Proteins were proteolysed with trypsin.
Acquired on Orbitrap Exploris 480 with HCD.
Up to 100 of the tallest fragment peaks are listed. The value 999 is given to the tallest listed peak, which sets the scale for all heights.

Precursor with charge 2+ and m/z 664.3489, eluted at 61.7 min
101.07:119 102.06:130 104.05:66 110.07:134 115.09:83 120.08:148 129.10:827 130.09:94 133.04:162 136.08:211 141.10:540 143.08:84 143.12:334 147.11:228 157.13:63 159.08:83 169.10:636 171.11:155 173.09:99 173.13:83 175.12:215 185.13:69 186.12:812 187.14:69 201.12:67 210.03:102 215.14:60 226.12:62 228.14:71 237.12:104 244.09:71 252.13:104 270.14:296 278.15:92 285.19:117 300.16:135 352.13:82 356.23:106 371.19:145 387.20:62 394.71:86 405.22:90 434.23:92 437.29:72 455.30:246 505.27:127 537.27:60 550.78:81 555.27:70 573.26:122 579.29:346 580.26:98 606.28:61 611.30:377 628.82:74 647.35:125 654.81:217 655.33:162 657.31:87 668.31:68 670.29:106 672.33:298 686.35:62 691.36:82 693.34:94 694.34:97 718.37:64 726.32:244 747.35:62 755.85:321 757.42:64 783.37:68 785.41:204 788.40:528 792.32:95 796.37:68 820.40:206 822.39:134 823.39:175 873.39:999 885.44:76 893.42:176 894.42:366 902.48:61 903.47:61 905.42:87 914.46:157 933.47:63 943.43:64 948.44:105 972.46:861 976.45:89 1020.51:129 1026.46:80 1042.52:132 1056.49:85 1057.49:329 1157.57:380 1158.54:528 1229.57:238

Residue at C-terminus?
That is arginine (R).

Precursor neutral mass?
1326.683 Da, found by subtracting 1.00728 from the m/z and multiplying the difference by 2.

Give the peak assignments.
873.39 [y7]; 972.46 [y8]; 1157.57 [y10]; 611.30 [y5]; 579.29 [y10^2+]; 143.12 [a2]; 455.30 [b5]; 726.32 [y6]; 175.12 [y1]; 171.11 [b2]; 120.08 [imm(F)]; 285.19 [VGK internal]; 356.23 [b4]; 550.78 [y9^2+]; 628.82 [y11^2+]; 437.29 [b5-H2O]; 228.14 [b3]; 104.05 [imm(M)]

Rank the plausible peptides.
{"AVGKVFDGMTFR": "fairly high, 90%"}
Likely co-fragmented peptide: RTDAEVIEQC[+57.0215]PWATTGR (3+, m/z 663.99): 434.23 [y4]; 505.27 [y5]; 573.26 [b5]; 672.33 [b6]; 691.36 [y6]; 785.41 [b7]; 788.40 [y7]; 914.46 [b8]; 948.44 [y8]; 1042.52 [b9]